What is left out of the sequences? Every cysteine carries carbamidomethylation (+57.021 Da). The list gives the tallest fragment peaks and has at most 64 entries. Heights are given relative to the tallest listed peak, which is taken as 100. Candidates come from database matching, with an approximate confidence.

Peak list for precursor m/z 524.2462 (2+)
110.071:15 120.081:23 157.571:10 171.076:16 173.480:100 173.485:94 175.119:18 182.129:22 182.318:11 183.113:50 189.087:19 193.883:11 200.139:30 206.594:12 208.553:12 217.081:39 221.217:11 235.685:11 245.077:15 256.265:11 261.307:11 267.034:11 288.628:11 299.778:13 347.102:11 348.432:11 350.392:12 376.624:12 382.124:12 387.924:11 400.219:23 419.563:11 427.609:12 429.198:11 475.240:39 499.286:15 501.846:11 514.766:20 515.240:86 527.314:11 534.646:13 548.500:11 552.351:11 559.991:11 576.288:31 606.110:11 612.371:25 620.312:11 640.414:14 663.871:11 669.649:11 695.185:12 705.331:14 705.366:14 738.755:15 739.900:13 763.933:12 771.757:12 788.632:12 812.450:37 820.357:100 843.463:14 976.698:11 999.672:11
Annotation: 175.119 y1 | 475.240 y3 | 576.288 y4 | 705.331 y5 | 820.357 y6 | 200.139 a2 | 515.240 precursor-H2O²⁺
Top candidate: QVDETWNR, probability 99%
Formula: C44H66N14O16
Precursor mass error: -0.3 ppm
Cleavages seen: 5 of 7

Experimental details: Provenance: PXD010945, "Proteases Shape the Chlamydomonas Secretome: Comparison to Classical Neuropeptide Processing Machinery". Organism(s): Chlamydomonas reinhardtii. The sample: material: soluble secretome of mating gametes; extract: SDS-PAGE gel slice, tryptic digest. The proteins had been digested by trypsin. Acquisition: HCD on Orbitrap Fusion.